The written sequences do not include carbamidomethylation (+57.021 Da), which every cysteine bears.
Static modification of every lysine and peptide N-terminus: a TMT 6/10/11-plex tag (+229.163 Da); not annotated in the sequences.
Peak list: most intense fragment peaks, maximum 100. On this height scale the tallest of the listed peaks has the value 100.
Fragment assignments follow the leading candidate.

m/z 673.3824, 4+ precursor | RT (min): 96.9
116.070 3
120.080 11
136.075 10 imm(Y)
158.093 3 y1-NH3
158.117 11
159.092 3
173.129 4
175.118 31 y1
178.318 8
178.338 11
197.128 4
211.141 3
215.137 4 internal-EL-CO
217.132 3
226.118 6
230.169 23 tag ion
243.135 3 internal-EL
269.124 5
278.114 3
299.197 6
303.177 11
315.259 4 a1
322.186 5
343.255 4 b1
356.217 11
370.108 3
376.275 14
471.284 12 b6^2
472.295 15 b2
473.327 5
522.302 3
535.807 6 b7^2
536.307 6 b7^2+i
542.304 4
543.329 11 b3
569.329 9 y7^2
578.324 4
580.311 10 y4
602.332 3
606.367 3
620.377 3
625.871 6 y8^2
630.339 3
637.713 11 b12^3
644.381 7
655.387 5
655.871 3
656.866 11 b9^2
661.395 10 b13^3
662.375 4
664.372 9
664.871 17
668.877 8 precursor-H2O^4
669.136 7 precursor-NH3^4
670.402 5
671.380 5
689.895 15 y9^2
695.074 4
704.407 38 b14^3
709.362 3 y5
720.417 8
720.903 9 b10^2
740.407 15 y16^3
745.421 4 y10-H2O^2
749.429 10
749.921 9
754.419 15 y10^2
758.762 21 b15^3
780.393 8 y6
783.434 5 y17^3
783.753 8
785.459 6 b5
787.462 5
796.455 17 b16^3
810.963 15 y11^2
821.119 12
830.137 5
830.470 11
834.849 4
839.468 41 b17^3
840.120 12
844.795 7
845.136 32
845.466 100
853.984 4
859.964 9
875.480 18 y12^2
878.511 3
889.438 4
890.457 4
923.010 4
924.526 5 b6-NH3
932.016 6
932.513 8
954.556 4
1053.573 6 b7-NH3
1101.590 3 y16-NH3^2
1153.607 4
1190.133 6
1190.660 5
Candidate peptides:
* LEAELRELEQLKAEYLER (0.99)
Mods: only the fixed ones; Formula: C114[13C]8H202N28[15N]2O37; Precursor mass error: -1.9 ppm; Protein: TBC1 domain family member 2A (TBC1D2, Q9BYX2); Organism: Homo sapiens; Observed mass: 2689.500 Da; Residues the ladder does not order: E4-L5

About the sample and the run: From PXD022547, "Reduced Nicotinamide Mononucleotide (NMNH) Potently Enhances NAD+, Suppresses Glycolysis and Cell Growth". The sample material stems from Homo sapiens. Conditions of this sample: material: cultured cells. Protease used: trypsin. Spectra from Orbitrap Fusion Lumos, fragmentation method HCD.